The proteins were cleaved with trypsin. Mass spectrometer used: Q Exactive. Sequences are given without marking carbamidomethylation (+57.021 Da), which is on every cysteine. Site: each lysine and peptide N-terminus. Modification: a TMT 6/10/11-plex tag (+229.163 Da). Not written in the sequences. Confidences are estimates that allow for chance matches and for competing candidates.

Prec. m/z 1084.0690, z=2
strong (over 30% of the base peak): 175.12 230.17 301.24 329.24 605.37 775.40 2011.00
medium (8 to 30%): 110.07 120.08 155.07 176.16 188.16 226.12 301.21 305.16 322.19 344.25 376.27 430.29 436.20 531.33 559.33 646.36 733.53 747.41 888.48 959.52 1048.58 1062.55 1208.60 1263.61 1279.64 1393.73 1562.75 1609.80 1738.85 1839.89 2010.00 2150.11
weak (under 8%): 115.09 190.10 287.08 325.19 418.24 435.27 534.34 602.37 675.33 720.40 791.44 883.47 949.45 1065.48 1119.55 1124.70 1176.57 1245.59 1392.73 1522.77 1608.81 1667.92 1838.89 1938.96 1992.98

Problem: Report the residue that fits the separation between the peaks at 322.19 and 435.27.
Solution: Difference 113.08, in line with leucine or isoleucine (L/I) (residue mass 113.08).

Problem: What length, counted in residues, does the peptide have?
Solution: Length: 18 residues.

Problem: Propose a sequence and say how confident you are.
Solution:
#1 VTESELACGSLADAVIFR (prob. 99%)

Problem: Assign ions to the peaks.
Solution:
mz,ion
120.08,F immonium
175.12,y1
230.17,intact tag
301.24,a1
305.16,y2-NH3
322.19,y2
329.24,b1
418.24,y3-NH3
430.29,b2
435.27,y3
531.33,a3
534.34,y4
559.33,b3
605.37,y5
646.36,b4
720.40,y6
747.41,a5
775.40,b5
791.44,y7
888.48,b6
959.52,b7
1048.58,y10
1119.55,b8
1176.57,b9
1208.60,y11
1245.59,b10-H2O
1263.61,b10
1279.64,y12
1392.73,y13
1562.75,b13
1608.81,y15
1838.89,y17

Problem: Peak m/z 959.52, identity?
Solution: The signal at m/z 959.52 corresponds to b7, namely the first 7 residues (VTESELA), charge 1+.